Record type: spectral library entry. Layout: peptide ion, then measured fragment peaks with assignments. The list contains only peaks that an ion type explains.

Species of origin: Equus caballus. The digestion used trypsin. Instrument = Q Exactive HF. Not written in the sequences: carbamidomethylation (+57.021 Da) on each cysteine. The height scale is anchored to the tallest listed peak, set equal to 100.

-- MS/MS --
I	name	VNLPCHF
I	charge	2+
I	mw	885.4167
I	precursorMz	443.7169
x=133.043 y=5 "imm(C(cam))"
x=186.124 y=6 "a2"
x=197.093 y=47 "b2-NH3"
x=214.119 y=84 "b2"
x=285.135 y=18 "y2-H2O"
x=303.145 y=100 "y2"
x=395.150 y=17 "int. PCH"
x=463.176 y=22 "y3"
x=542.220 y=7 "y4-H2O"
x=560.230 y=40 "y4"
x=770.335 y=6 "y6-NH3"
Match probability: 0.95

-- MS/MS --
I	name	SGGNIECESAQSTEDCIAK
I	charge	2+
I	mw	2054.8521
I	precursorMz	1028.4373
x=145.061 y=17 "b2"
x=172.072 y=15 "int. GN"
x=200.140 y=14 "y2-H2O"
x=218.151 y=17 "y2"
x=290.081 y=15 "int. EC"
x=299.098 y=17 "b4-NH3"
x=316.126 y=100 "b4"
x=401.214 y=18 "a5"
x=412.183 y=17 "b5-NH3"
x=429.209 y=66 "b5"
x=491.266 y=65 "y4"
x=923.413 y=70 "y8"
x=1034.447 y=21 "y9-NH3"
x=1209.534 y=60 "y11"
x=1321.572 y=19 "y12-NH3"
x=1338.582 y=25 "y12"
x=1498.612 y=27 "y13"
Match probability: 0.99